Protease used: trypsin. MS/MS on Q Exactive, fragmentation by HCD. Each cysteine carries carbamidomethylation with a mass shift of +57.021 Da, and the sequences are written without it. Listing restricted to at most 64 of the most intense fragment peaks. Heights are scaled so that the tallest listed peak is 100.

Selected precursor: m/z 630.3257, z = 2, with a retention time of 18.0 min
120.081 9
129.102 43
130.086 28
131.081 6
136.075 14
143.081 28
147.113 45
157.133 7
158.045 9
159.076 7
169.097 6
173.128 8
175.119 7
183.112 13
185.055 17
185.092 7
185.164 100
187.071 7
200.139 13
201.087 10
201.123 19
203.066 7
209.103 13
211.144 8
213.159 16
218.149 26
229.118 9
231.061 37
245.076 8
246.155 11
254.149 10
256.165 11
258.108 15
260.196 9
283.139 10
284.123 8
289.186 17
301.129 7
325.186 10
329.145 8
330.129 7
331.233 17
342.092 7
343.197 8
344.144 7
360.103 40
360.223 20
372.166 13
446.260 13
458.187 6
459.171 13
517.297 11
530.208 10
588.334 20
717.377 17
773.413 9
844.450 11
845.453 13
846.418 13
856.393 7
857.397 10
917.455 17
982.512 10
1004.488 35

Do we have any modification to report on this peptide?
No.

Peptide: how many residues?
A total of 13 residues.

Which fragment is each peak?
[(147.113, "y1"), (260.196, "y2"), (331.233, "y3"), (446.260, "y4"), (517.297, "y5"), (588.334, "y6"), (717.377, "y7"), (846.418, "y8"), (917.455, "y9"), (1004.488, "y10"), (143.081, "b2"), (256.165, "b3"), (343.197, "b4"), (129.102, "y1-H2O"), (130.086, "y1-NH3"), (325.186, "b4-H2O"), (258.108, "int AAD"), (329.145, "int AADA"), (330.129, "int AEE")]

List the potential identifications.
AALSAEEAADALK
Chance of being right: 0.99

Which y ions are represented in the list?
y1, y2, y3, y4, y5, y6, y7, y8, y9 and y10.

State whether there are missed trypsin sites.
Missed sites: 0.

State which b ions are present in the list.
b2, b3 and b4.